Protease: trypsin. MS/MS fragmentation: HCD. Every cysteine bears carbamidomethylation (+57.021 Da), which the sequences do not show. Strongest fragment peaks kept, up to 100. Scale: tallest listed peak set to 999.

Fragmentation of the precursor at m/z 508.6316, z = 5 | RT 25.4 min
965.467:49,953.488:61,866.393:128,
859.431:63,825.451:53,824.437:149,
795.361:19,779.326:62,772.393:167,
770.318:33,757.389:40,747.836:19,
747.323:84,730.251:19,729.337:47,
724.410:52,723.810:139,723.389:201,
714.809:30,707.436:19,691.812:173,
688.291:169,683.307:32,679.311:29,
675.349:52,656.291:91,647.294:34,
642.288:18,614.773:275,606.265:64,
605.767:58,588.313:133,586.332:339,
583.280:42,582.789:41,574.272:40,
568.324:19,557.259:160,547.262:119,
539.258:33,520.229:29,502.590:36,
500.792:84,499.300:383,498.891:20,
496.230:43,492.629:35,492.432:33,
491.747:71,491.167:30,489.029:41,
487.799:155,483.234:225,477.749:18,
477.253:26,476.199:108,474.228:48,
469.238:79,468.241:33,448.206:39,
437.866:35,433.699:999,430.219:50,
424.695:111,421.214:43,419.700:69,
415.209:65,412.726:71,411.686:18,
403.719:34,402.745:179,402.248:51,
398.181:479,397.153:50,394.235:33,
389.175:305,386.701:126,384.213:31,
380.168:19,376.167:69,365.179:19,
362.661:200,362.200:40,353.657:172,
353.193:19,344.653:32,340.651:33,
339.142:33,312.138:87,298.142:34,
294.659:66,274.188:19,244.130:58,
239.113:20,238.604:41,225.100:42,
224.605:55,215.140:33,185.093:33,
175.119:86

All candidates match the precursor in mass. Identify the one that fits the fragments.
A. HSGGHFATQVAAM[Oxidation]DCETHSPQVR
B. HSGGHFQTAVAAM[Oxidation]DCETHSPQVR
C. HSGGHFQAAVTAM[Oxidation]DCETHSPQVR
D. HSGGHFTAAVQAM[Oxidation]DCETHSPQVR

D = HSGGHFTAAVQAM[Oxidation]DCETHSPQVR. How many b and y ions match? 27 for A, 26 for B, 27 for C and 31 for D.

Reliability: 0.99
Assigned peaks:
y(1)	175.119
internal SP	185.093
b(2)	225.100
b(5) 2+	238.604
internal TH	239.113
internal TAA	244.130
y(2)	274.188
b(6) 2+	312.138
b(4)	339.142
y(6)-H2O 2+	353.193
b(7)-H2O 2+	353.657
y(6) 2+	362.200
b(7) 2+	362.661
b(11) 3+	365.179
b(8)-H2O 2+	389.175
b(8) 2+	398.181
y(3)	402.248
y(7)-H2O 2+	403.719
y(7) 2+	412.726
b(9)-H2O 2+	424.695
b(9) 2+	433.699
b(13) 3+	437.866
a(5)	448.206
y(8)-H2O 2+	468.241
b(10)-H2O 2+	474.228
b(5)	476.199
b(10) 2+	483.234
y(4)	499.300
b(11) 2+	547.262
y(9) 2+	557.259
y(5)-H2O	568.324
b(12)-NH3 2+	574.272
b(12) 2+	582.789
y(5)	586.332
y(10)-H2O 2+	605.767
y(10)-NH3 2+	606.265
y(10) 2+	614.773
b(13)-H2O 2+	647.294
b(13) 2+	656.291
y(11) 2+	688.291
y(12)-CH4SO 2+	691.812
y(12)-H2O 2+	714.809
y(6)	723.389
y(12) 2+	723.810
y(13)-NH3 2+	779.326
b(8)	795.361
y(7)	824.437
b(9)	866.393
y(8)	953.488
b(10)	965.467